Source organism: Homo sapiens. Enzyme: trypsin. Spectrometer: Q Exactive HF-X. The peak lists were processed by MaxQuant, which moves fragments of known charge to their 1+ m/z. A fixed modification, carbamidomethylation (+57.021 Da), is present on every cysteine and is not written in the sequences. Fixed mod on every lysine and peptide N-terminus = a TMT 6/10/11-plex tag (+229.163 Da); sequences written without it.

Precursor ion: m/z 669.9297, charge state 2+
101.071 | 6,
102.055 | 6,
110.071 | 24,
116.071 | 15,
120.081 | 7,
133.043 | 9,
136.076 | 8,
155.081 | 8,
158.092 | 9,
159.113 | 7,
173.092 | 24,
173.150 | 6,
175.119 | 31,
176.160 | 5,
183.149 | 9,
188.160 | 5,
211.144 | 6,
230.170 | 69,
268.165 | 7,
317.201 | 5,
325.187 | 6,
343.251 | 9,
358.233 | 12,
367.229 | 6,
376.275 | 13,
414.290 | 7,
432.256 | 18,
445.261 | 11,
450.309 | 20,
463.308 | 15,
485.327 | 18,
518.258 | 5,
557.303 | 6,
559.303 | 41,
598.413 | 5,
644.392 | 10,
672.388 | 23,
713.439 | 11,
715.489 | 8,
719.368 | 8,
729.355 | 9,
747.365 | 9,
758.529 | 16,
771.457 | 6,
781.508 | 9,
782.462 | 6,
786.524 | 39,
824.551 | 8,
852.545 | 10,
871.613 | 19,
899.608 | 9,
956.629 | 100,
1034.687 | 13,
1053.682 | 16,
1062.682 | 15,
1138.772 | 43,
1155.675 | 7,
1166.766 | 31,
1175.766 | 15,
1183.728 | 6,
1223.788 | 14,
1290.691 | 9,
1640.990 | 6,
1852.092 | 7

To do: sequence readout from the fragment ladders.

The uncharged mass of the precursor at m/z 669.9297 (2+) is 1337.845 Da.

From a start of one proton (1.007), the b ions read from the N-terminal end:
b 715.489: +714.482 = a gap that could be K(+229.16) + Q, after taking off the terminal +229.16
b 786.524: +71.035 = A
b 899.608: +113.084 = L/I
b 956.629: +57.021 = G
b 1053.682: +97.053 = P
b 1166.766: +113.084 = L/I
b 1223.788: +57.022 = G
The gap from the last b ion to the whole peptide (MH+, less water) is 97.05, which corresponds to P

That gives [gap 714.482]ALGPLGP; these steps do not settle the rest. Mass does not tell L from I, so L stands for either.

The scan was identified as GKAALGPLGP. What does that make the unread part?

714.482 Da is [TMT6plex]-GK[TMT6plex]A, whose residues add up to 714.479.
The whole peptide comes to 1337.844 Da, against 1337.845 measured.

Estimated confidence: confident, 99%
Interpreted peaks: y1 at 116.071; y2-H2O at 155.081; y2 at 173.092; intact tag at 230.170; y3-H2O at 268.165; GPLG internal at 325.187; b5(2+) at 450.309; b3 at 715.489; a4 at 758.529; b4 at 786.524; a5 at 871.613; b5 at 899.608; b6 at 956.629; b7 at 1053.682; a8 at 1138.772; b8 at 1166.766; b9 at 1223.788